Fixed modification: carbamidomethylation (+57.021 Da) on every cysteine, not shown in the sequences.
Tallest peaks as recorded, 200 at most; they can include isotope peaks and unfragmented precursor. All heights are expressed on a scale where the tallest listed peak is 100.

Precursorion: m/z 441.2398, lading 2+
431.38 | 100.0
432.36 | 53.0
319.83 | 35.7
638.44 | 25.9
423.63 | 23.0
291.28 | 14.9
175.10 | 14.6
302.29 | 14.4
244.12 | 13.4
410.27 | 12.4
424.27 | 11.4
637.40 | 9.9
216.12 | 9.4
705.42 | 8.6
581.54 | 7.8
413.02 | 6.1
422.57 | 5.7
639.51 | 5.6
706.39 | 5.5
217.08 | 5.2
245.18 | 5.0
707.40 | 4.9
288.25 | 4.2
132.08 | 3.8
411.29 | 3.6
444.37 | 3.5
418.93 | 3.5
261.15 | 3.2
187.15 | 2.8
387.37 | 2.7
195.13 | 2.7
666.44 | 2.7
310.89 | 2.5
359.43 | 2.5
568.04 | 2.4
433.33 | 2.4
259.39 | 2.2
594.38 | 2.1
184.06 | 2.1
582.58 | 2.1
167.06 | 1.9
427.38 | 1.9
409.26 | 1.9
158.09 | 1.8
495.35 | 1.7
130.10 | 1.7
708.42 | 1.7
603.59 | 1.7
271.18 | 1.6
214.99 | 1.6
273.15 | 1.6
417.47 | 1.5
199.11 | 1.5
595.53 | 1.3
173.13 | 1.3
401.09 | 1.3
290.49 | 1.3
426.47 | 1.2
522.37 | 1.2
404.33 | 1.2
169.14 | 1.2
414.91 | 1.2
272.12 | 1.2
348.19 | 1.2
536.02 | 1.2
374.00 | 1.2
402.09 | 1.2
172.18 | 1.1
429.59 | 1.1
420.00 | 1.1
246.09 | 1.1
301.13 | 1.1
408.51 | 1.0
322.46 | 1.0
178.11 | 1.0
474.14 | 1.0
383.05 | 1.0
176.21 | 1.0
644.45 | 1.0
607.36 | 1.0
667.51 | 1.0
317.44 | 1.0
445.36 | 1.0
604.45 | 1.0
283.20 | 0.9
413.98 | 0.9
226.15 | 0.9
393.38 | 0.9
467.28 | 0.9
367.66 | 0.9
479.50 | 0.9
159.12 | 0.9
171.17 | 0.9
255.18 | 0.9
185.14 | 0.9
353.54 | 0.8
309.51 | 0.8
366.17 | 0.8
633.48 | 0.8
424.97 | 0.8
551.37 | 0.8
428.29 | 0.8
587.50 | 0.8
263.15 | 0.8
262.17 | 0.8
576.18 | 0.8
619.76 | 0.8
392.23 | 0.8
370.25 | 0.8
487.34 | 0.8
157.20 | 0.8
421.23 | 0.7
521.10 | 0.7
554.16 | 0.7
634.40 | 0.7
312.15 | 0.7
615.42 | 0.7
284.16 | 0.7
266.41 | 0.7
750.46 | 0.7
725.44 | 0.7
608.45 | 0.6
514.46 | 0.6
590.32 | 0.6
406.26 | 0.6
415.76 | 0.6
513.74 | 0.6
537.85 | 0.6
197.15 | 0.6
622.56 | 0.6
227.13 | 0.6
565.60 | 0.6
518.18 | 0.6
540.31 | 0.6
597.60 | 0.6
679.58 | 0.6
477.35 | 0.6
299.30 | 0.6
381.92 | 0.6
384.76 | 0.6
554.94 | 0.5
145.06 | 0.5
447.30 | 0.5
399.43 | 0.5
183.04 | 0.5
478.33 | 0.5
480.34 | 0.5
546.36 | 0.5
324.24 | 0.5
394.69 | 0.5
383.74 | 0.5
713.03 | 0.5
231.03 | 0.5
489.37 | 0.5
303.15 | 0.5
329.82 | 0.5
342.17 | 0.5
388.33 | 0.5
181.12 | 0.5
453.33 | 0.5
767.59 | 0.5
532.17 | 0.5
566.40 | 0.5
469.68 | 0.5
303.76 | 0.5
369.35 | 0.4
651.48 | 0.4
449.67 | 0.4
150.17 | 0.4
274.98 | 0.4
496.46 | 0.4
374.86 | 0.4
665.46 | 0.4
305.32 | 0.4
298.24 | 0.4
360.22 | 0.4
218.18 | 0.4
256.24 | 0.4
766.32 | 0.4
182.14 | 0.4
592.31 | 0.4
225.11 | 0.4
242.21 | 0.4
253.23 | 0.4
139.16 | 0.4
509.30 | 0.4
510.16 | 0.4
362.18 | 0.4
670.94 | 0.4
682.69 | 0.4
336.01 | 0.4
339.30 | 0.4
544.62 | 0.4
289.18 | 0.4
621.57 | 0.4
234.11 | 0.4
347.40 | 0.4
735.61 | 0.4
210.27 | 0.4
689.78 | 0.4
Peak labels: 319.83 = y6²⁺, 638.44 = y6, 291.28 = y5²⁺, 175.10 = y1, 244.12 = b2, 410.27 = a4, 216.12 = a2, 639.51 = y6+i, 707.40 = b7, 288.25 = y2, 444.37 = y4, 387.37 = y3, 594.38 = b6, 708.42 = b7+i, 445.36 = y4+i, 388.33 = y3+i
Putative peptide: GWGHGVLR
P(correct): 99%
Mods: none
Formula: C40H60N14O9
Calculated monoisotopic mass: 880.4668 Da
Explained intensity: 27%
Measured neutral mass: 880.465 Da

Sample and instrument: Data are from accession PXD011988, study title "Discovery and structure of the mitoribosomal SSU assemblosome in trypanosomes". The sample was sourced from Trypanosoma brucei brucei TREU927. Conditions of this sample: strain: TREU927; material: affinity-purified mitoribosomal small subunit assembly intermediate. The protein sample was treated with trypsin for digestion. The spectra were recorded on LTQ Orbitrap Elite. Fragment masses are of low resolution, good to about 0.5 m/z.